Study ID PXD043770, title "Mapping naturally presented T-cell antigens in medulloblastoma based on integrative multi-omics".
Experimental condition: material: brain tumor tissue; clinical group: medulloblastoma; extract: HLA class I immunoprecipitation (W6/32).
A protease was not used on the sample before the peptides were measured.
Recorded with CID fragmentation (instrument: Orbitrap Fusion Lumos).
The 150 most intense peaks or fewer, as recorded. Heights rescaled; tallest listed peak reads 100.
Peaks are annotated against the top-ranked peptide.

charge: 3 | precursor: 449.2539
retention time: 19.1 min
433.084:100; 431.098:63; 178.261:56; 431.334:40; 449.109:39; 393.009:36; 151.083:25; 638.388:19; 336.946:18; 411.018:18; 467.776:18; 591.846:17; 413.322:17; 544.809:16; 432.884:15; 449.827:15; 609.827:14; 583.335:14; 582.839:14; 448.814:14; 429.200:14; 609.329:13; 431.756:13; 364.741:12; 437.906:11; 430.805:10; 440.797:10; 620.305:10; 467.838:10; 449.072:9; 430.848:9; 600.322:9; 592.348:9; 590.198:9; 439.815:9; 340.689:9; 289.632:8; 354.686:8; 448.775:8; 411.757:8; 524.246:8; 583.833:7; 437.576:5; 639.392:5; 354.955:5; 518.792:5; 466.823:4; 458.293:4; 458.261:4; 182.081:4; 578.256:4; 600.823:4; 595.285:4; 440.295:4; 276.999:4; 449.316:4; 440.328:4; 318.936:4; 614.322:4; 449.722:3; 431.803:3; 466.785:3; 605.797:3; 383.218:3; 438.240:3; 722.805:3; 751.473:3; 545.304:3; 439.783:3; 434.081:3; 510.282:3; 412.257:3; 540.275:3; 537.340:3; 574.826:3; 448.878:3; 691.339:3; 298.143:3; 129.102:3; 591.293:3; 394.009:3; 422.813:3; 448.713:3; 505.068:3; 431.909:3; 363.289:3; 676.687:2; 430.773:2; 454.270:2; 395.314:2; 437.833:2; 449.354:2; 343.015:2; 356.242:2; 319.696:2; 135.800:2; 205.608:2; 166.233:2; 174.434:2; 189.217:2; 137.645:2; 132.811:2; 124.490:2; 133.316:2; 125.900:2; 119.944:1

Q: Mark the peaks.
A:
* 182.081 = y(1)+
* 289.632 = b(5)-NH3++
* 298.143 = b(5)++
* 319.696 = y(5)++
* 354.686 = b(6)++
* 411.757 = y(7)++
* 412.257 = y(7)++ 13C
* 510.282 = b(9)-NH3++
* 518.792 = b(9)++
* 524.246 = b(4)+
* 537.340 = y(4)+
* 544.809 = y(9)++
* 578.256 = b(5)-NH3+
* 582.839 = b(10)++
* 595.285 = b(5)+
* 600.322 = y(10)-H2O++
* 600.823 = y(10)-H2O++ 13C
* 609.329 = y(10)++
* 609.827 = y(10)++ 13C
* 638.388 = y(5)+
* 639.392 = y(5)+ 13C
* 691.339 = b(6)-NH3+
* 751.473 = y(6)+

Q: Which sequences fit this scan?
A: KEHEAITKVKY
Chance of being right: 99%
Close rivals: none found

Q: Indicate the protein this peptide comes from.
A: Histone acetyltransferase KAT8 (KAT8, Q9H7Z6), residues 168 to 178.

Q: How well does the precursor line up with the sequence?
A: The deviation from the calculated m/z of 449.2540 is -0.2 ppm.

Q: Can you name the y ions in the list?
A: y1, y4, y5, y6, y7, y9 and y10.

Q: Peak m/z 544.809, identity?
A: It is y(9)++ at m/z 544.809: the last 9 residues (HEAITKVKY), charge 2+.